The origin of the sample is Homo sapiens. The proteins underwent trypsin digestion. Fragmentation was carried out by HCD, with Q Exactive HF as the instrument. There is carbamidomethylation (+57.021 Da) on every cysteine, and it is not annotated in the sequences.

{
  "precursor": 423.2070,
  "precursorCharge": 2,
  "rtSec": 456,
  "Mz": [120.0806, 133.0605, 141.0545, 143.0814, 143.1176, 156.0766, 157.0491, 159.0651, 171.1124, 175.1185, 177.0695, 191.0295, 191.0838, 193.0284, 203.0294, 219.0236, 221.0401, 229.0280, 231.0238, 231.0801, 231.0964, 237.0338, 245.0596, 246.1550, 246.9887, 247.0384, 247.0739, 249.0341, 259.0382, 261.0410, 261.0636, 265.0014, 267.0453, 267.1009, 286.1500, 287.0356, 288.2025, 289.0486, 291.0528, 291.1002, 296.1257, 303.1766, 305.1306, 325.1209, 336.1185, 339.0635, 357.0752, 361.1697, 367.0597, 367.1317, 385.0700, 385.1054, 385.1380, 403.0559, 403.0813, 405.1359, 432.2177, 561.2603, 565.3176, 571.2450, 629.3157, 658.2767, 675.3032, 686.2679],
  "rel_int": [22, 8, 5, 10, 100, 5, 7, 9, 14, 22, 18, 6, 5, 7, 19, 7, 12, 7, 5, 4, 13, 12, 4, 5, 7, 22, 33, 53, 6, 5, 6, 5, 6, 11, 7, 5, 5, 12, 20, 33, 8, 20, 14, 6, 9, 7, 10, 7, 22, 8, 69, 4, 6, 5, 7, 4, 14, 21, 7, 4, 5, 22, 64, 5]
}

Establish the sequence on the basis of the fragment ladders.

Converting the precursor at m/z 423.2070 (2+) to neutral mass gives 844.399 Da.

Starting from water plus a proton (19.018), the y series reads from the C-terminus:
y1 175.1185: +156.1007 = R
y2 303.1766: +128.0581 = Q
y3 432.2177: +129.0411 = E
y4 561.2603: +129.0426 = E
y5 675.3032: +114.0429 = N
From the last y ion to the intact peptide (MH+): 170.10 = a gap that may be A + V, or G + L/I (this step gives no order)

So far the sequence reads <170.10>NEEQR, with masses in place of the unread parts.

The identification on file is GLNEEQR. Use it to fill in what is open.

170.10 = GL (calculated 170.106)
Peptide mass: 844.404 Da (calculated).

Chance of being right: 99%
Identified fragments: 143.12: a2, 675.30: y5, 175.12: y1, 658.28: y5-17, 561.26: y4, 303.18: y2, 171.11: b2, 432.22: y3, 286.15: y2-17